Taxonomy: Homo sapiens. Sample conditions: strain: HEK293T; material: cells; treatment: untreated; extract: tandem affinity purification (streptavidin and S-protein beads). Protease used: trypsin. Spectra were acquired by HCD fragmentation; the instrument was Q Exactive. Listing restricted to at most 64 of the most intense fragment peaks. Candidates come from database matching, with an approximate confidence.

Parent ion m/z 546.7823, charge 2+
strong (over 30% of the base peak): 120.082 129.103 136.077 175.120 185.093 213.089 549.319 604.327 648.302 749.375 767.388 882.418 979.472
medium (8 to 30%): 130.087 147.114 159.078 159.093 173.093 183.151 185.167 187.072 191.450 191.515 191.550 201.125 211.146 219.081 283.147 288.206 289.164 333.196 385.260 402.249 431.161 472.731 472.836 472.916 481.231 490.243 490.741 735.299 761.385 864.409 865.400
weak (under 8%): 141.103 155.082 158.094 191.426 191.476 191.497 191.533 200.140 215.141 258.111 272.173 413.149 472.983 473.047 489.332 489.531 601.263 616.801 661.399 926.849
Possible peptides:
- IPDW(+31.99)FLNR, probability 0.90
Precursor mass error: +9.2 ppm
Intensity explained: 53%
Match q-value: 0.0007
Source protein: Small ribosomal subunit protein uS13 (RPS18, P62269)
Residues the ladder does not order: none
Peak assignments: F immonium = 120.08, y(1)-NH3 = 158.09, W immonium = 159.09, y(1) = 175.12, a(2) = 183.15, int. PD-CO = 185.09, b(2) = 211.15, int. PD = 213.09, y(2) = 289.16, y(3) = 402.25, int. PDW(+31.99) = 431.16, y(7)-H2O^2 = 481.23, y(7)^2 = 490.24, y(4) = 549.32, y(5) = 767.39, y(6)-H2O = 864.41, y(6)-NH3 = 865.40, y(6) = 882.42, y(7) = 979.47